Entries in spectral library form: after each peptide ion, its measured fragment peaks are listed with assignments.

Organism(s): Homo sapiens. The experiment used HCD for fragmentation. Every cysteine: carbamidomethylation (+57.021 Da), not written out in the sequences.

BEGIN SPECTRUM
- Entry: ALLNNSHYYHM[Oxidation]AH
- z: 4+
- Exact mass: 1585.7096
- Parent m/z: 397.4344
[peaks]
110.071[35] <Imm-H>
120.081[13]
129.102[8]
136.076[10] <Imm-Y>
143.118[7]
147.113[7]
156.077[58] <y1>
157.134[100] <a2>
175.119[6]
183.113[10]
185.129[21] <b2>
199.181[21]
200.139[10] <LN-CO internal>
208.534[5]
211.108[8]
225.100[7] <SH internal>
227.115[13] <y2>
228.134[14] <LN internal>
229.094[12] <NN internal>
289.163[5]
310.152[6] <y3-CH4SO>
374.152[12] <y3>
419.169[13] <y6 2+>
424.839[6]
447.215[5] <y4-CH4SO>
453.184[4] <NNSH internal>
462.531[5]
462.867[6]
468.209[7] <y11 3+>
476.271[20]
487.706[13] <y7 2+>
499.223[6] <y8-CH4SO 2+>
501.234[6]
511.214[9] <y4>
531.213[16] <y8 2+>
556.239[14] <y9-CH4SO 2+>
556.747[4]
561.239[9]
579.735[6] <y9-NH3 2+>
588.242[21] <y9 2+>
588.751[13]
593.241[11]
604.750[15]
610.284[4]
613.261[39] <y10-CH4SO 2+>
618.759[9]
628.246[9]
636.747[26] <y10-NH3 2+>
645.260[63] <y10 2+>
650.749[18]
669.810[6] <y11-CH4SO 2+>
674.269[14] <y5>
676.343[6]
680.350[10]
694.356[13]
701.804[15] <y11 2+>
702.318[12]
773.351[10]
837.340[17] <y6>
910.426[6]
913.018[4]
974.433[6]
1134.487[6]
1315.652[5]
END SPECTRUM
Conf.: very high, 99%

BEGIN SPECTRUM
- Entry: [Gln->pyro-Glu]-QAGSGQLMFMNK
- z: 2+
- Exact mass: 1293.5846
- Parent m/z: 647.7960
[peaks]
117.065[25] <GS-CO internal>
120.080[11] <Imm-F>
127.050[13] <GS-H2O internal>
129.065[5] <AG internal>
129.102[43] <y1-H2O>
130.086[17] <y1-NH3>
145.060[21] <GS internal>
147.112[28] <y1>
155.080[9] <a2>
183.075[30] <b2>
184.071[6]
186.087[15] <GQ internal>
201.097[3]
203.117[8]
209.091[19]
212.102[13] <a3>
217.136[5]
226.118[34]
240.096[5] <b3>
243.144[10] <y2-H2O>
244.127[25] <y2-NH3>
246.089[9] <MN internal>
251.120[19] <MF-CO internal>
254.148[3]
255.107[4] <SGQ-H2O internal>
261.154[100] <y2>
273.118[12] <SGQ internal>
279.114[25] <MF internal>
294.119[10]
299.134[18] <a4>
309.118[59] <b4-H2O>
312.129[20]
321.118[7]
327.128[46] <b4>
330.139[13] <GSGQ internal>
338.144[17]
356.161[5]
357.158[10]
365.156[6]
366.139[71] <b5-H2O>
375.165[11] <y3-NH3>
383.166[11]
384.149[20] <b5>
392.194[77] <y3>
393.155[5] <FMN internal>
401.176[19]
410.153[5] <MFM internal>
447.228[6]
476.186[15]
494.198[27] <b6-H2O>
512.207[60] <b6>
522.238[6] <y4-NH3>
539.262[99] <y4>
541.261[3]
562.257[7]
580.271[6]
607.279[15] <b7-H2O>
608.269[8] <b7-NH3>
625.290[70] <b7>
670.302[59] <y5>
756.325[5] <b8>
783.384[44] <y6>
894.403[9]
968.472[12] <y8>
END SPECTRUM
Conf.: very high, 99%

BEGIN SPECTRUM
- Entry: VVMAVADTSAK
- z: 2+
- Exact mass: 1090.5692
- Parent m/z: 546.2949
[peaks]
120.082[5]
128.108[7]
129.103[4] <y1-H2O>
130.087[2] <y1-NH3>
136.076[2]
143.119[3] <AV-CO internal>
147.114[8] <y1>
155.119[3]
157.098[4]
171.113[2] <AV internal>
171.150[81] <a2>
173.129[15]
175.090[9] <MA-CO internal>
175.120[9]
183.113[5]
186.088[8]
199.145[58] <b2>
201.124[18] <y2-NH3>
203.086[15] <MA internal>
203.122[2]
205.101[8]
218.151[2] <y2>
231.115[10]
233.096[7]
249.124[5]
259.108[5]
261.091[4]
285.165[4]
301.114[2]
302.154[10] <VMA internal>
305.183[7] <y3>
314.154[3]
330.186[10] <b3>
356.655[5]
357.252[6]
358.186[2]
401.223[9] <b4>
404.190[9]
406.231[14] <y4>
429.225[8]
446.203[7]
447.729[2]
488.220[2]
496.728[2]
517.277[5]
521.259[9] <y5>
528.317[2]
544.250[13]
592.296[38] <y6>
615.352[16]
616.346[2]
631.318[21]
691.365[50] <y7>
729.331[3]
742.349[2]
760.362[33]
762.402[57] <y8>
842.382[2]
875.420[2]
891.403[46]
893.442[100] <y9>
966.332[2]
967.334[2]
992.454[19]
END SPECTRUM
Conf.: very high, 99%

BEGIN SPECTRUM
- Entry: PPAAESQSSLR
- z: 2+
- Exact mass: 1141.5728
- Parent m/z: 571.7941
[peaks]
126.055[3]
129.103[5]
137.107[2]
141.102[18] <PA-CO internal>
143.082[2] <AA internal>
158.093[4] <y1-NH3>
165.090[5]
165.103[100]
167.118[3] <a2>
169.097[32] <PA internal>
175.120[25] <y1>
193.098[55]
195.114[9] <b2>
201.087[3] <AE internal>
216.098[3] <SQ internal>
236.142[2]
240.135[18] <PAA internal>
251.138[2]
264.135[31]
266.150[5] <b3>
288.202[3] <y2>
327.165[3]
335.171[6]
337.188[6] <b4>
369.178[5] <PAAE internal>
375.234[5] <y3>
399.200[17]
401.342[3]
462.270[15] <y4>
523.766[4]
568.267[4]
590.334[5] <y5>
660.338[5] <y6-NH3>
677.360[57] <y6>
806.400[31] <y7>
877.441[61] <y8>
948.479[73] <y9>
1045.529[40] <y10>
END SPECTRUM
Conf.: very high, 99%

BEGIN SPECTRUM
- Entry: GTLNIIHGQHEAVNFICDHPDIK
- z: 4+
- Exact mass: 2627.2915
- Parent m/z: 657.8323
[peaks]
110.072[93] <Imm-H>
113.072[18]
120.081[69] <Imm-F>
129.103[61] <y1-H2O>
130.087[30] <y1-NH3>
131.082[27] <a2>
136.076[24]
147.113[60] <y1>
159.077[25] <b2>
159.092[18]
175.120[15]
185.165[17]
187.145[14]
200.140[33] <LN-CO internal>
213.088[13] <PD internal>
228.135[50] <LN internal>
234.124[14]
242.187[11] <y2-H2O>
251.151[14] <IH internal>
254.151[34] <b3-H2O>
260.198[100] <y2>
276.168[13]
341.220[17] <LNI internal>
376.151[12]
386.207[10] <b4>
387.189[13]
439.231[21]
454.268[11] <y4-H2O>
465.235[12]
472.278[55] <y4>
500.751[16]
550.282[11]
557.299[12]
579.329[16]
586.300[33]
600.812[15] <b11 2+>
607.310[12]
609.338[25] <y5>
625.202[19]
635.295[26]
636.331[20] <b12 2+>
685.861[10] <b13 2+>
686.362[11] <b13 2+ 13C>
724.362[14] <y6>
738.278[15]
742.887[28] <b14 2+>
759.342[10]
772.387[17]
773.381[17]
816.419[14] <b15 2+>
879.376[12]
884.395[68] <y7>
886.413[21]
887.429[16]
935.922[11]
940.443[10] <y16 2+>
997.481[31] <y8>
999.411[18]
1009.480[12]
1049.978[10]
1131.495[14]
1144.557[16] <y9>
1258.599[19] <y10>
1259.584[12]
END SPECTRUM
Conf.: very high, 99%

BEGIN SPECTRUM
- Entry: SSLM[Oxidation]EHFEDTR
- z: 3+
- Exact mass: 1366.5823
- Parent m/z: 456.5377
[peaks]
110.073[7] <Imm-H>
120.082[11] <Imm-F>
122.082[9]
129.067[18]
129.103[12]
130.087[7]
136.077[6]
147.077[35] <a2>
147.114[11]
173.129[14]
175.072[18] <b2>
175.120[10] <y1>
180.103[9]
183.114[5]
186.089[6]
197.130[22]
249.097[5]
249.125[16]
256.154[8]
265.159[10]
267.111[5] <EH internal>
270.146[6] <b3-H2O>
276.168[100] <y2>
342.131[5]
392.703[7]
398.850[6]
402.687[13] <y6 2+>
448.220[35]
449.973[12]
450.222[8]
458.207[5] <y7-H2O 2+>
467.208[5] <y7 2+>
506.487[7]
508.729[10] <y8-CH4SO 2+>
520.239[11] <y4>
529.206[9] <HFED internal>
529.313[5]
540.728[26] <y8 2+>
557.198[5]
565.272[15] <y9-CH4SO 2+>
586.278[6]
597.270[31] <y9 2+>
599.629[11]
608.789[7] <y10-CH4SO 2+>
609.292[8] <y10-CH4SO 2+ 13C>
632.280[6]
634.786[6]
637.333[24]
640.785[10] <y10 2+>
641.288[12] <y10 2+ 13C>
644.339[5]
667.308[24] <y5>
716.363[8]
739.342[9]
749.336[6]
767.342[7]
784.393[6]
804.368[17] <y6>
805.279[6]
855.377[6]
873.451[20]
891.461[7]
918.369[9]
933.413[13] <y7>
END SPECTRUM
Conf.: very high, 99%